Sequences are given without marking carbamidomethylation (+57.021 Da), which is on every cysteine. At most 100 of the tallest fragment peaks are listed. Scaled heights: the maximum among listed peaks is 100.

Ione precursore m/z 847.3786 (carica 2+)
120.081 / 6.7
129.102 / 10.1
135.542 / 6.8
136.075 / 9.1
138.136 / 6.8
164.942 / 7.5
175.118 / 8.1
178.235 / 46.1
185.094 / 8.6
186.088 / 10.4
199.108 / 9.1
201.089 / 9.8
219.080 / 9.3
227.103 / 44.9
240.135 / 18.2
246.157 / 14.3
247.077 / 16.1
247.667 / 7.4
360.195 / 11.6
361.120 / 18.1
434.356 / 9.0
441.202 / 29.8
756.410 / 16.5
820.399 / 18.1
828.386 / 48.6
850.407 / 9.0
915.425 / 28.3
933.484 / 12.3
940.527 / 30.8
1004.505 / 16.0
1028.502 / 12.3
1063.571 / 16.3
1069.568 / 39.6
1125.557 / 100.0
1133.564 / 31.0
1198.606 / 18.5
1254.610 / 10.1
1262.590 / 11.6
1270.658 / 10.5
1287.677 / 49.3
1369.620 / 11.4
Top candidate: DMNAEEALEM[Oxidation]LANAR (99%)
PTMs: oxidation on M10; Chemical formula: C67H112N20O27S2; Monoisotopic mass: 1692.7447 Da; Explained intensity: 32%; Bonds covered: 10 of 14; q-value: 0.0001; Taxon: Trichoplusia ni
Peak assignments:
y1	175.118
a2	219.080
y2	246.157
b2	247.077
y3	360.195
b3	361.120
y7	820.399
y8	933.484
y9-CH4SO	940.527
y9	1004.505
y10-CH4SO	1069.568
y10	1133.564
y11-CH4SO	1198.606
y11	1262.590

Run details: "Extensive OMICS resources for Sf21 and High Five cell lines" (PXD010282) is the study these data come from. The study's record names Spodoptera frugiperda and Trichoplusia ni. Conditions of this sample: strain: High Five; material: cells; extract: tryptic peptides, high pH reversed-phase prefractionated; method: MaxQuant Andromeda peak list, HCD FTMS. Protein digestion was performed with trypsin. Processing: isotope clusters collapsed and converted to charge 1; other peaks left as measured.